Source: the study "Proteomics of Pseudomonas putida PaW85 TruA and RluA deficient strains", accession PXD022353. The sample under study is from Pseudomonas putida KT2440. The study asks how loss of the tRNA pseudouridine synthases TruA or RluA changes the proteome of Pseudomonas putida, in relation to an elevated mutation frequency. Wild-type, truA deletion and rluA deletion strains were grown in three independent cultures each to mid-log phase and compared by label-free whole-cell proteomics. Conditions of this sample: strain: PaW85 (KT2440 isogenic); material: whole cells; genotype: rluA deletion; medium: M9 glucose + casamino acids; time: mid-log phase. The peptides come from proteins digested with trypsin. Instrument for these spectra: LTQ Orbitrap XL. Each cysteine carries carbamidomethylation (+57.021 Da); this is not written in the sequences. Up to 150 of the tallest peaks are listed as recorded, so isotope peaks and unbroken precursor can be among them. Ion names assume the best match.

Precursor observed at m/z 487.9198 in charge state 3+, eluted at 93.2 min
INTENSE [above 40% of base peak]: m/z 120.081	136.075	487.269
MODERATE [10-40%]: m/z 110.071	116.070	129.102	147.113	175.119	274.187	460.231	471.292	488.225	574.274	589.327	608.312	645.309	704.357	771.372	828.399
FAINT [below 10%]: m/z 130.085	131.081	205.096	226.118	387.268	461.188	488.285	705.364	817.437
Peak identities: 110.071 imm(H); 175.119 y1; 274.187 y2; 387.268 y3; 461.188 b4; 574.274 b5; 589.327 y5; 645.309 b6; 704.357 y6; 705.364 y6 isotope; 817.437 y7
What it could be:
1) HHADLALDSDIVR - very high
PTMs: none
Formula: C62H100N20O21
Theoretical neutral mass: 1460.7372 Da
Intensity explained: 29%
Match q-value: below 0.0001
Protein: Phosphatase NudJ (nudJ, Q88FS0)
Protein positions: 93-105
Observed mass: 1460.738 Da